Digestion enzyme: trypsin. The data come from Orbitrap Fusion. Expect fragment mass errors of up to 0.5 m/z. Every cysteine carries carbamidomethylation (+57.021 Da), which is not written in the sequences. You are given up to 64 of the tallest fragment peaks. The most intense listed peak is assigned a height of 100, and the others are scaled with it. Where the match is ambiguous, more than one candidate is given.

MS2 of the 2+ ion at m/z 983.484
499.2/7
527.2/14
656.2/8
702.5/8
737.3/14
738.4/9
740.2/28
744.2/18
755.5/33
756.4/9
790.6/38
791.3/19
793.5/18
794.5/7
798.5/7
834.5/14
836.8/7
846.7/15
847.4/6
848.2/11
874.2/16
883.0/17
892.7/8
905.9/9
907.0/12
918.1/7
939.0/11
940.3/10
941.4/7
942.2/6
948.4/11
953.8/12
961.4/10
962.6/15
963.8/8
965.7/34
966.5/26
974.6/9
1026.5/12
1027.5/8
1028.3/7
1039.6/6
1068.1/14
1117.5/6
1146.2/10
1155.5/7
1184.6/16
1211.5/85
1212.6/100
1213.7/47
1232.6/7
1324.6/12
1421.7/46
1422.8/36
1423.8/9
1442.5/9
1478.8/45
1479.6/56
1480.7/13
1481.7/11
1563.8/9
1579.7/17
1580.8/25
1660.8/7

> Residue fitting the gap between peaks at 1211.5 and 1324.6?
They sit 113.1 apart, and that matches leucine or isoleucine (L/I) (residue mass 113.1).

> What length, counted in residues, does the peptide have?
It has 19 residues.

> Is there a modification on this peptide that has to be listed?
Nope.

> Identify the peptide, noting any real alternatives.
SDALTGPLPSSFGEMTSLR
Conf.: 99%
Competing matches: nothing close

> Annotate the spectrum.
[(793.5, "y7"), (1211.5, "y11"), (1324.6, "y12"), (1421.7, "y13"), (1478.8, "y14"), (740.2, "y14++"), (1579.7, "y15"), (790.6, "y15++"), (847.4, "y16++"), (755.5, "b8"), (1026.5, "b11"), (702.5, "y13-H2O++"), (527.2, "b6-H2O"), (737.3, "b8-H2O"), (834.5, "b9-H2O"), (1155.5, "b12-H2O"), (1212.6, "b13-H2O"), (1660.8, "b17-H2O"), (940.3, "y8 or y18++"), (974.6, "p-H2O++"), (738.4, "b8-H2O 13C"), (756.4, "b8 13C"), (794.5, "y7 13C"), (1213.7, "b13-H2O 13C"), (1422.8, "y13 13C")]

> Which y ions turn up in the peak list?
y7, y11, y12, y13, y14, y15 and y16.

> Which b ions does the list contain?
b8 and b11.

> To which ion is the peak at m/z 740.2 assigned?
At m/z 740.2 the ion is y14++, which denotes the last 14 residues (GPLPSSFGEMTSLR), charge 2+.

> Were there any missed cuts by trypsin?
Missed sites: 0.